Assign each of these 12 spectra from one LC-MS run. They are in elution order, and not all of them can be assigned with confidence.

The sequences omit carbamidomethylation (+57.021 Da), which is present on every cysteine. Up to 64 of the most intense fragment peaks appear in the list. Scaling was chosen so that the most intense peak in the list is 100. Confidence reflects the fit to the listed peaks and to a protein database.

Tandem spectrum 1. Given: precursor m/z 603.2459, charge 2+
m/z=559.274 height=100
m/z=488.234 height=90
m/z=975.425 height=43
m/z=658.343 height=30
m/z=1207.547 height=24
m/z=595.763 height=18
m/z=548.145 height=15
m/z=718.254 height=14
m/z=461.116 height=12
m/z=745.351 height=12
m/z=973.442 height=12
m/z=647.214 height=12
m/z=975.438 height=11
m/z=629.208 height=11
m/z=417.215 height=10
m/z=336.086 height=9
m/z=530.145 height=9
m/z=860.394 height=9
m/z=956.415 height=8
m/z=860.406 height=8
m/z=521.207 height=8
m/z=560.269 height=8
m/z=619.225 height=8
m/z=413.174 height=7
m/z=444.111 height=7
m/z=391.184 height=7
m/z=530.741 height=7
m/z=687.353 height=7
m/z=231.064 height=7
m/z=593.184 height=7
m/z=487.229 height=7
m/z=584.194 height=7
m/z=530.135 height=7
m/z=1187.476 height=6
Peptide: DDDDSVAPEDK
Chance of being right: 99%
Runners-up: -
Precursor error: +3.4 ppm
Bonds covered: 7 of 10
Precursor neutral mass: 1204.477 Da
Order not fixed by the main ion series: E9-K11
Assignments:
231.064: b2
391.184: y3
461.116: b4
488.234: y4
530.135: b5-H2O
548.145: b5
559.274: y5
619.225: a6
629.208: b6-H2O
647.214: b6
658.343: y6
718.254: b7
860.394: y8
975.425: y9

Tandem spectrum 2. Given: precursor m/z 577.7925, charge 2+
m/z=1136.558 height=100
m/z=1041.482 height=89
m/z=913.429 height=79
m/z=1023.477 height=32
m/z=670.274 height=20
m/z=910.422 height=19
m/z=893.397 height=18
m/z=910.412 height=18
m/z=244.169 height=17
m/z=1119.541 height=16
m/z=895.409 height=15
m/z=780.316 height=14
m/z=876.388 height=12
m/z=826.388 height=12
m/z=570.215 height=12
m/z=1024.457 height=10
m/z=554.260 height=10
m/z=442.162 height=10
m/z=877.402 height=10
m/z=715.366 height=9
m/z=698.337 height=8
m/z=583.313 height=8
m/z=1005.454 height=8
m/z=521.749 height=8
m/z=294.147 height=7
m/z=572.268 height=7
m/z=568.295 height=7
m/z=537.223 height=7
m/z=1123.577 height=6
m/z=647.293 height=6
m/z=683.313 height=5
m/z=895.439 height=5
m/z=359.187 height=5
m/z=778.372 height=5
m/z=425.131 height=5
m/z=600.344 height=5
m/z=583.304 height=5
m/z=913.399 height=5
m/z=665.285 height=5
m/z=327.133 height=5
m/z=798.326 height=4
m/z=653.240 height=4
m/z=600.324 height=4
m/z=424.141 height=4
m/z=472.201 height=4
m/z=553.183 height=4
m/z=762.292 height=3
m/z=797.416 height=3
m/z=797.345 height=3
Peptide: IQSQDQ[Ammonia-loss]IDPK
Chance of being right: 55%
Runners-up: IQSQ[Ammonia-loss]DQIDPK (confidence 15%); something unlisted (confidence 30%)
Localization is not certain.
Precursor neutral mass: 1153.570 Da
Assignments for the leading candidate:
244.169: y2
359.187: y3
554.260: b5-H2O
572.268: b5
583.304: y5
665.285: b6-H2O
683.313: b6
698.337: y6
778.372: b7-H2O
826.388: y7
893.397: b8-H2O
895.409: y8-H2O
913.429: y8
1023.477: y9-H2O
1024.457: y9-NH3
1041.482: y9

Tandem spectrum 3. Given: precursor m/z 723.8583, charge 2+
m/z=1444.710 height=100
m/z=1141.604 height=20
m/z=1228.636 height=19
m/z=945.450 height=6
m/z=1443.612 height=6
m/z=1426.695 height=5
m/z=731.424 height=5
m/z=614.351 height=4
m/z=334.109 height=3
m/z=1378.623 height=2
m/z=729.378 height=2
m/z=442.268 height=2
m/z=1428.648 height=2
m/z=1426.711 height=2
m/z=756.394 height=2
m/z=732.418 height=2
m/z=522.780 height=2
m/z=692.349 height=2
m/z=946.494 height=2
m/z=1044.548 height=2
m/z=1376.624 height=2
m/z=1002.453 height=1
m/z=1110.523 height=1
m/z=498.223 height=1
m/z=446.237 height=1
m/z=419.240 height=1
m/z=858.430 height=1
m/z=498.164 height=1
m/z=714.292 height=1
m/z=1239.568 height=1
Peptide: TDSPPTDPSKPFR at M+2
Chance of being right: 99%
Runners-up: -
Bonds covered: 6 of 12
Precursor neutral mass: 1445.702 Da (M+2 peak)
Order not fixed by the main ion series: T1-D2, T6-D7, P8-K10, P11-R13
Assignments:
419.240: y3
498.223: b5
522.780: y9++
714.292: b7
731.424: y6
1044.548: y9
1141.604: y10
1228.636: y11
1444.710: precursor

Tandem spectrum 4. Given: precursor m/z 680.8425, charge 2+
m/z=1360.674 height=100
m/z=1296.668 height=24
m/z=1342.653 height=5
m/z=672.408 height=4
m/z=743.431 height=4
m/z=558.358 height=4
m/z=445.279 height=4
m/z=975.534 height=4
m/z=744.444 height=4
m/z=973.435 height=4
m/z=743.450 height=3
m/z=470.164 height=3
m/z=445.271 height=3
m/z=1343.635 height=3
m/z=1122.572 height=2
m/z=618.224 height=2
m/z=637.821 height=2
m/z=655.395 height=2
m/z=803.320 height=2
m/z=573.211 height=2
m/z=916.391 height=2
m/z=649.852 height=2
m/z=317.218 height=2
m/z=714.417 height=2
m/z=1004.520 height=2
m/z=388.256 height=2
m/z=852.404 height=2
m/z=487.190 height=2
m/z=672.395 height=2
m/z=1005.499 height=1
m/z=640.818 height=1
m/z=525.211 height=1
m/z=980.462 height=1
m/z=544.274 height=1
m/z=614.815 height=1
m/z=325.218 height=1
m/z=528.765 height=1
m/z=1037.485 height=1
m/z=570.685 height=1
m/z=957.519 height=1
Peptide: not identified
Precursor neutral mass: 1359.670 Da

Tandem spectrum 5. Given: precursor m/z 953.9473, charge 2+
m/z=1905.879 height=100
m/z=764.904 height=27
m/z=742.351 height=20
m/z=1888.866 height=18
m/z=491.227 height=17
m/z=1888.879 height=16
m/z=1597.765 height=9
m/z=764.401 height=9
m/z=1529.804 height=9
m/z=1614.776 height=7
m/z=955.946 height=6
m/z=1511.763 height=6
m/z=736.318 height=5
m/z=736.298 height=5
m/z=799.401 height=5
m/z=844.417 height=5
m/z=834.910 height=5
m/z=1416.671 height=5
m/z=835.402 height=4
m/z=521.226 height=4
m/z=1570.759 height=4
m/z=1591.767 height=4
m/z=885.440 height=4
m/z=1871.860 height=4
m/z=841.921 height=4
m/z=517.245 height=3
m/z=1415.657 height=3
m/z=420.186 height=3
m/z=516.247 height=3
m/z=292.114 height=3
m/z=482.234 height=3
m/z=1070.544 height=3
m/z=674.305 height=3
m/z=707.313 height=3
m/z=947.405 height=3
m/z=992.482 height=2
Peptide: YGAQAPLYQGDPYGSYR at M+1
Chance of being right: 90%
Runners-up: -
Bonds covered: 5 of 16
Precursor neutral mass: 1905.880 Da (M+1 peak)
Order not fixed by the main ion series: Y1-Q4, P6-Q9, G10-D11, P12-Y13, G14-R17
Assignments:
420.186: b4
482.234: y4
491.227: b5
742.351: y6
992.482: b9
1415.657: y12
1416.671: y12 M+1
1905.879: precursor

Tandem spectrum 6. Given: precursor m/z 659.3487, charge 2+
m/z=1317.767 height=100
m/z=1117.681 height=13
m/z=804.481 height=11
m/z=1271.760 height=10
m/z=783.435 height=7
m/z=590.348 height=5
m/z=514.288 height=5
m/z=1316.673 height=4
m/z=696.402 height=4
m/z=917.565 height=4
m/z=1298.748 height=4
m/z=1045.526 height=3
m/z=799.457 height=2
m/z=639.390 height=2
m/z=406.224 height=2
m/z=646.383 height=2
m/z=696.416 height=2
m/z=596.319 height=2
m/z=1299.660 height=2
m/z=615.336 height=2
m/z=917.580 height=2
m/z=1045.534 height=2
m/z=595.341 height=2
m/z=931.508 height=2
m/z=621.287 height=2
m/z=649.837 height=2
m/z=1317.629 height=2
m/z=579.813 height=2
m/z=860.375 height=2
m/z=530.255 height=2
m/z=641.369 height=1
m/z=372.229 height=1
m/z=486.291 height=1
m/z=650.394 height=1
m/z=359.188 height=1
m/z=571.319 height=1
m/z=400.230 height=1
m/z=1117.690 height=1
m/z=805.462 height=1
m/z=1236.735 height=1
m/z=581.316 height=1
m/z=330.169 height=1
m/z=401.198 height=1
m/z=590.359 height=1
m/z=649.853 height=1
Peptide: GTLDFSGPAVGAPK at M+1
Chance of being right: 85%
Runners-up: something unlisted (confidence 15%)
Bonds covered: 6 of 13
Precursor neutral mass: 1316.683 Da (M+1 peak)
Order not fixed by the main ion series: G1-T2, D4-F5, P8-V10, G11-K14
Assignments:
372.229: y4
579.813: y12++
621.287: b6
639.390: y7
649.837: precursor-H2O++
696.402: y8
783.435: y9
1045.534: y11

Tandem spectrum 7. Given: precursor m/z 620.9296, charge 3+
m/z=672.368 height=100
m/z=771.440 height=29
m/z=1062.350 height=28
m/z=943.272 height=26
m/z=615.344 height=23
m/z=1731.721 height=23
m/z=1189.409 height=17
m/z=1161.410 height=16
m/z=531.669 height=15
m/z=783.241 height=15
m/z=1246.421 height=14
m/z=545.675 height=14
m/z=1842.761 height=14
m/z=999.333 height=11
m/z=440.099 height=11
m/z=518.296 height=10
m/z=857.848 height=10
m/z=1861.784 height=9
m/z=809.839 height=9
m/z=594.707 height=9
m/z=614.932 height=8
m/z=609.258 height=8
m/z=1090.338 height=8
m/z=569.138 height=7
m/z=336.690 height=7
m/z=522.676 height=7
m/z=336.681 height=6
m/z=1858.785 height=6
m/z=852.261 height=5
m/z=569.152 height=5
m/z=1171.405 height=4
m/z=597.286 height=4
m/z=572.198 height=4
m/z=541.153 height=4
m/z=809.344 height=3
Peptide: GADGDEVDCFVGPNLGSK + an aluminium ion in place of three protons (+23.958 Da) (site open)
Chance of being right: 90%
Runners-up: -
Precursor neutral mass: 1859.767 Da
Assignments:
336.690: y7++
440.099: b5
518.296: y5
569.138: b6
597.286: y11++
614.932: precursor-H2O+++
615.344: y6
672.368: y7
771.440: y8
783.241: b8
809.344: y15++
857.848: y16-H2O++
943.272: b9
1062.350: a10
1090.338: b10
1161.410: a11
1171.405: b11-H2O
1189.409: b11
1246.421: b12

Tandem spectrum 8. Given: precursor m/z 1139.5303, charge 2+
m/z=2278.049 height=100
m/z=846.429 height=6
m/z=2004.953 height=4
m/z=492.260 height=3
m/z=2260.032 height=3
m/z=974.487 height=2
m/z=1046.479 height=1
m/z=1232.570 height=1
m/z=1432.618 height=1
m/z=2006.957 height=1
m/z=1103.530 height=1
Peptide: ASDPLSSTTWEEQPAWSVMR
Chance of being right: 90%
Runners-up: -
Precursor error: +3.9 ppm
Bonds covered: 6 of 19
Precursor neutral mass: 2277.046 Da
Order not fixed by the main ion series: A1-D3, P4-W10, P14-W16, S17-R20
Assignments:
492.260: y4
846.429: y7
974.487: y8
1046.479: b10
1103.530: y9
1232.570: y10
1432.618: b13
2004.953: y17
2278.049: precursor

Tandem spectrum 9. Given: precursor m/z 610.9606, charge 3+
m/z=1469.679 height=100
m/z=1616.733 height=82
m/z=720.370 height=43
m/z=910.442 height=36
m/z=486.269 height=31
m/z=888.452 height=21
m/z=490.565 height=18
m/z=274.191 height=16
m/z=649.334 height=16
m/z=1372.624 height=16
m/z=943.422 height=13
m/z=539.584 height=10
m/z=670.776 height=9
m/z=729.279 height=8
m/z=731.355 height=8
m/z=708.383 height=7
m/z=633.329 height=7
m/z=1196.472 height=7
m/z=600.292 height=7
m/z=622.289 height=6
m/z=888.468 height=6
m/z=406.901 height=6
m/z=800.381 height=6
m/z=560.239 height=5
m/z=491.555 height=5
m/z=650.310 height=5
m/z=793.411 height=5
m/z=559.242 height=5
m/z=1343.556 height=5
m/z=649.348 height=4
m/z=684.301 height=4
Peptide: TLFPEFADPAAYPDVR + a sodium ion in place of a proton (+21.982 Da) (site open)
Chance of being right: 90%
Runners-up: -
Precursor neutral mass: 1829.860 Da
Assignments:
274.191: y2
486.269: y4
490.565: y13+++
539.584: y14+++
622.289: y11++
649.334: y5
720.370: y6
888.452: y8
943.422: b8
1372.624: y12
1469.679: y13
1616.733: y14

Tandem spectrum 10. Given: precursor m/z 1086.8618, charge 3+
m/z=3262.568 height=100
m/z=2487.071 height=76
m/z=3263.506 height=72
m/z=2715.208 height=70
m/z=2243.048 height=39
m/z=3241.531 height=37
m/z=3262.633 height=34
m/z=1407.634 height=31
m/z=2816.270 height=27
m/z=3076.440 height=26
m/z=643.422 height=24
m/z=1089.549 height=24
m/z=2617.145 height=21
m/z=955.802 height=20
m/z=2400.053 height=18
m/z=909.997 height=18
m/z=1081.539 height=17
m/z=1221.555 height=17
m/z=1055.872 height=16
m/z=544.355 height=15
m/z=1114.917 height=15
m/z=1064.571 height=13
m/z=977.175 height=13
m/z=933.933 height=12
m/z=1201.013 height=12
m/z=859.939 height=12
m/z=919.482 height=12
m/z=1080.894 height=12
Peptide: IALFVVESDDPD[Dehydrated]YYEKPFNPDGITPGSYK
Chance of being right: 10%
Runners-up: IALFVVESDDPDYYEKPFNPDGIT[Dehydrated]PGSYK (confidence 5%); IALFVVESDDPDYYEKPFNPD[Dehydrated]GITPGSYK (confidence 5%); IALFVVESDDPDYYEKPFNPDGITPGS[Dehydrated]YK (confidence 5%); something unlisted (confidence 75%)
Localization is not certain.
Precursor neutral mass: 3257.564 Da
Assignments for the leading candidate:
544.355: b5
643.422: b6
933.933: b16++
1089.549: b10
1407.634: y25++
2400.053: y21
2487.071: y22
2715.208: y24

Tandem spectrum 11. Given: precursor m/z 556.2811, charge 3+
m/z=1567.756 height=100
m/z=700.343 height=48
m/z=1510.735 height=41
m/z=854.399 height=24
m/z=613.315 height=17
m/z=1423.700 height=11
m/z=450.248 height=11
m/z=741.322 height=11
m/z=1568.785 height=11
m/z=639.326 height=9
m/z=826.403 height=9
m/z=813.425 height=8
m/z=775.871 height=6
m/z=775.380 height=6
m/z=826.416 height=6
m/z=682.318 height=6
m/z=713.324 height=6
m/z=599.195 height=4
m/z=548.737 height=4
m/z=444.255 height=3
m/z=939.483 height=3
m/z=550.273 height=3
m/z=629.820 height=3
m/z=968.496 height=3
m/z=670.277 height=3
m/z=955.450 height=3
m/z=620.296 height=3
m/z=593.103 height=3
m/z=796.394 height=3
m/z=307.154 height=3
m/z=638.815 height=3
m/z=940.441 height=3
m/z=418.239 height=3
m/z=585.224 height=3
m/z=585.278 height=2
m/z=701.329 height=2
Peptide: VGSFEQALISYFQR plus a sodium ion in place of a proton (+21.982 Da), site not determined
Chance of being right: 90%
Runners-up: -
Precursor neutral mass: 1665.821 Da
Assignments:
307.154: y4++
450.248: y3
550.273: precursor-H2O+++
613.315: y4
629.820: y10-H2O++
638.815: y10++
670.277: b6
700.343: y5
713.324: a7
741.322: b7
775.380: y13-H2O++
775.871: y13-NH3++
796.394: y6-NH3
813.425: y6
826.403: a8
854.399: b8
1423.700: y11
1510.735: y12
1567.756: y13

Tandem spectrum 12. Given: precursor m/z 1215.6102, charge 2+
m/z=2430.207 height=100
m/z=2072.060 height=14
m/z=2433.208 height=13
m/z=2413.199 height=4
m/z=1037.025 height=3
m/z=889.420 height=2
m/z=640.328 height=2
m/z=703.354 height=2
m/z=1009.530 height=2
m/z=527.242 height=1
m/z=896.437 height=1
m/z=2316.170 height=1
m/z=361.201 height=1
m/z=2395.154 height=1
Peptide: N[Deamidated]SGVPALGQALGFNTIGEDLNWR
Chance of being right: 75%
Runners-up: something unlisted (confidence 25%)
Precursor neutral mass: 2429.206 Da
Assignments:
361.201: y2
527.242: b6
640.328: b7
703.354: y5
889.420: y7
896.437: b10
1009.530: b11
2072.060: y19
2430.207: precursor

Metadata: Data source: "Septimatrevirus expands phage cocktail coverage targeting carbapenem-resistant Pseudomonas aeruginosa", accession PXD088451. Protease used: trypsin. The mass spectrometer used for acquisition was timsTOF HT.